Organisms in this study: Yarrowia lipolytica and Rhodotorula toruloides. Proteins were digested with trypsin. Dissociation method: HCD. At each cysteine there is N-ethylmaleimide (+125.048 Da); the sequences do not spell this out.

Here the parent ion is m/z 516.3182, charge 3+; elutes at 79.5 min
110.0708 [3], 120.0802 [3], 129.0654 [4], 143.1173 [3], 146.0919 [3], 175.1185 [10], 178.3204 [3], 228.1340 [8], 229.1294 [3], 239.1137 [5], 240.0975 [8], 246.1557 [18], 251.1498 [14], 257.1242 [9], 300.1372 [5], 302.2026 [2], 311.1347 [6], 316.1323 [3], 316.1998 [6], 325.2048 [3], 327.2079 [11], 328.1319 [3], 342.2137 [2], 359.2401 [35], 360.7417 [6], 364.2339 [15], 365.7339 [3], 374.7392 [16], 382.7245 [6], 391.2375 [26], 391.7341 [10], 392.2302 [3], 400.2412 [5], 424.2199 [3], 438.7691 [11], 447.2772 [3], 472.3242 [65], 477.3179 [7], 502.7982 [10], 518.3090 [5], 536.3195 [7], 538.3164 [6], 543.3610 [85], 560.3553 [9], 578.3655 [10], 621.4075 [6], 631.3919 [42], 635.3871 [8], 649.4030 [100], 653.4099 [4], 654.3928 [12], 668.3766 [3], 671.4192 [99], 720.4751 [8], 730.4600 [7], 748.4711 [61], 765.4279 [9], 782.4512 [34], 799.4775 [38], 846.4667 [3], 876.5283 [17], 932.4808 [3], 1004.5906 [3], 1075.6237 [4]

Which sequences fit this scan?
LHLLTAVQQALLAR - 0.98

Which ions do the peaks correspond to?
- H immonium, 110.07
- y1+, 175.12
- int. VQ, 228.13
- y2-NH3+, 229.13
- y2+, 246.16
- b2+, 251.15
- int. QQ, 257.12
- b6-H2O++, 316.20
- b6++, 325.20
- y3-NH3+, 342.21
- y3+, 359.24
- b3+, 364.23
- b7-H2O++, 365.73
- b7++, 374.74
- y7++, 400.24
- b8++, 438.77
- y4+, 472.32
- b4+, 477.32
- b9++, 502.80
- b10++, 538.32
- y5+, 543.36
- b5-H2O+, 560.36
- b5+, 578.37
- a6+, 621.41
- b6-H2O+, 631.39
- b6+, 649.40
- y6-NH3+, 654.39
- y6+, 671.42
- a7+, 720.48
- b7-H2O+, 730.46
- b7+, 748.47
- y7-NH3+, 782.45
- y7+, 799.48
- b8+, 876.53
- b9+, 1004.59
- b10+, 1075.62

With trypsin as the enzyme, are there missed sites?
Missed sites: 0.

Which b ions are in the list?
b2, b3, b4, b5, b6, b7, b8, b9 and b10.

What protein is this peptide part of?
EKC/KEOPS complex subunit CGI121 (AAT19DRAFT_14045, A0A2T0AAH5, Rhodotorula toruloides), residues 63 to 76.